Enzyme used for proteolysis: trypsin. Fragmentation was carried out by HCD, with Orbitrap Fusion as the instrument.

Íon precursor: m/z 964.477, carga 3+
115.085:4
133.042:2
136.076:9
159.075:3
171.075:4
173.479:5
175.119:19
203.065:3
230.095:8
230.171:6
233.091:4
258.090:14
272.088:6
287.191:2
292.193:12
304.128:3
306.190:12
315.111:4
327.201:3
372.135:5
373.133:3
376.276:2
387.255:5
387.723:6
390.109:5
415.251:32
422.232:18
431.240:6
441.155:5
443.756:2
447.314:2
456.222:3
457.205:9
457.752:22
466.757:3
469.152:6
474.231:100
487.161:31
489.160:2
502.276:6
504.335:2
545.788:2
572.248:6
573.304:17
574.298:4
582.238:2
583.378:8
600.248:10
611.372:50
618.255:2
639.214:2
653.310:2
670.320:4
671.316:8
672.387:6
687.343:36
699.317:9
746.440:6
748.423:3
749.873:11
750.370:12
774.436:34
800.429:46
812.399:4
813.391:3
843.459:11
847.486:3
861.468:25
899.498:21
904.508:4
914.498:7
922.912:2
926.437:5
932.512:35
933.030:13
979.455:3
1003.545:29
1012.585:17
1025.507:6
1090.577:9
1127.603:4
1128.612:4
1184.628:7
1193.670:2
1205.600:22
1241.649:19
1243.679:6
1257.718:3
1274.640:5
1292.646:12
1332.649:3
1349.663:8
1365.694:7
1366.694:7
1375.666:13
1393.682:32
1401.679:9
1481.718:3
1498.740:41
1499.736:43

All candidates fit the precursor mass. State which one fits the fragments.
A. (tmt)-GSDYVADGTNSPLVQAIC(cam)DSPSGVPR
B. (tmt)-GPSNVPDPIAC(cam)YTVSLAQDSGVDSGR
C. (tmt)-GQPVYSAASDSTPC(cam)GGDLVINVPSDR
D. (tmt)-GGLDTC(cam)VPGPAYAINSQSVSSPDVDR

Select C ((tmt)-GQPVYSAASDSTPC(cam)GGDLVINVPSDR). The b and y ions that match come to 4 for A, 2 for B, 24 for C and 2 for D.

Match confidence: very high
Peak assignments: 133.042 Imm-C(cam), 136.076 Imm-Y, 159.075 SA internal, 175.119 y1, 203.065 SD internal, 230.095 PC(cam)-CO internal, 230.171 tag ion, 258.090 PC(cam) internal, 287.191 b1, 315.111 PC(cam)G internal, 327.201 VIN internal, 372.135 PC(cam)GG internal, 387.255 a2, 390.109 C(cam)GGD internal, 415.251 b2, 456.222 y4-H2O, 457.205 y4-NH3, 474.231 y4, 487.161 PC(cam)GGD internal, 573.304 y5, 583.378 a4, 600.248 PC(cam)GGDL internal, 611.372 b4, 670.320 y6-NH3, 687.343 y6, 746.440 a5, 749.873 y14^2, 750.370 y14^2 isotope, 774.436 b5, 800.429 y7, 843.459 b6-H2O, 861.468 b6, 899.498 y8, 904.508 a7, 914.498 b7-H2O, 932.512 b7, 1003.545 b8, 1012.585 y9, 1090.577 b9, 1127.603 y10, 1128.612 y10 isotope, 1184.628 y11, 1205.600 b10, 1241.649 y12, 1292.646 b11, 1365.694 a12, 1366.694 a12 isotope, 1375.666 b12-H2O, 1393.682 b12, 1401.679 y13, 1481.718 y14-NH3, 1498.740 y14, 1499.736 y14 isotope